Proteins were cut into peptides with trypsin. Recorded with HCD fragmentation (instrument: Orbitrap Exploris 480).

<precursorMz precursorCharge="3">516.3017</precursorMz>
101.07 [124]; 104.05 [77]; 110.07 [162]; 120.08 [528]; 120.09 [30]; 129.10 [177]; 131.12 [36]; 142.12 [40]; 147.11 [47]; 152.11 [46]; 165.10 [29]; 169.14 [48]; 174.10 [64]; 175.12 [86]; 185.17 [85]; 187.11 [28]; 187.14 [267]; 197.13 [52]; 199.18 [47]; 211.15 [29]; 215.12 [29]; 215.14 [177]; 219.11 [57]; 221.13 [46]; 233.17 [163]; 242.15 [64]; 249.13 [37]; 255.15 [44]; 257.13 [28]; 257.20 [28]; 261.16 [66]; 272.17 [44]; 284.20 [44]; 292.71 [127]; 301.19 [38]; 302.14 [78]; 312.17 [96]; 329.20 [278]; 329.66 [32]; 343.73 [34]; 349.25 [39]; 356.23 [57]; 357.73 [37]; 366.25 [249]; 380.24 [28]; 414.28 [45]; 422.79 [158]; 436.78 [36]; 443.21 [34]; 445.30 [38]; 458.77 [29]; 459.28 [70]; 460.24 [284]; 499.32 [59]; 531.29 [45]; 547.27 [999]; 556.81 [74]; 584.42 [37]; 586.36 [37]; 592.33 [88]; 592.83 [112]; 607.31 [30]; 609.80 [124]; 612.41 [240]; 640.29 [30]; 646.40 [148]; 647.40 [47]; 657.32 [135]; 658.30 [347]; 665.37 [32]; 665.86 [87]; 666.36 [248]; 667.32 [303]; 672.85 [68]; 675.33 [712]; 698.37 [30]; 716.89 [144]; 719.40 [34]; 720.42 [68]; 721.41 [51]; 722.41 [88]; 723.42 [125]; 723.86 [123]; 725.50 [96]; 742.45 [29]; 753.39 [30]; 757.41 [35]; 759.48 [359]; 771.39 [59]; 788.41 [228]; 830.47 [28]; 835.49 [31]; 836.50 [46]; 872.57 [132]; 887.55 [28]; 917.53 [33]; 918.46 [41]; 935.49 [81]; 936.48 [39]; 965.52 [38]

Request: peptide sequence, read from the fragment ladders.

Neutral mass 1545.883 Da (precursor m/z 516.3017, 3+).

The y ions, taken from the C-terminus, build up from water plus a proton (19.018):
y1 175.12: +156.10 = R
y2 272.17: +97.05 = P
y3 329.20: +57.03 = G
y4 460.24: +131.04 = M
y5 547.27: +87.03 = S
y6 675.33: +128.06 = Q
y7 788.41: +113.08 = L/I
y8 935.49: +147.08 = F
Delta (MH+ - last y): 611.40 = a gap, left open

b ladder as read from the N-terminus, with a proton (1.007) as the base:
b2 257.20: +256.19 = possibly K + K
b4 499.32: +242.12 = a gap that may be E + L/I, or K + N, or N + Q (this step gives no order)
b5 612.41: +113.09 = L/I
b6 759.48: +147.07 = F
b7 872.57: +113.09 = L/I

These singly charged ions give only part of the sequence: <gap 256.19><gap 242.12>LFLQSMGPR. Any L could be I.

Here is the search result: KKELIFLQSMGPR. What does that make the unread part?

256.19 = KK (calculated 256.190)
242.12 = EL (calculated 242.127)
Calculated mass 1545.870 Da; observed 1545.883 Da.

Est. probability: 0.99
Annotated peaks: 175.12 y1 +R, 272.17 y2 +P, 329.20 y3 +G, 165.10 y3^2, 460.24 y4 +M, 547.27 y5 +S, 675.33 y6 +Q, 788.41 y7 +L, 935.49 y8 +F, 257.20 b2 +KK, 129.10 b2^2, 499.32 b4 +EL, 612.41 b5 +I, 759.48 b6 +F, 380.24 b6^2, 872.57 b7 +L, 436.78 b7^2, 255.15 y2-NH3, 312.17 y3-NH3, 443.21 y4-NH3, 657.32 y6-H2O, 658.30 y6-NH3, 771.39 y7-NH3, 918.46 y8-NH3, 742.45 b6-NH3, 233.17 int(IF-CO), 242.15 int(LQ), 261.16 int(IF), 101.07 immonium Q, 104.05 immonium M, 120.08 immonium F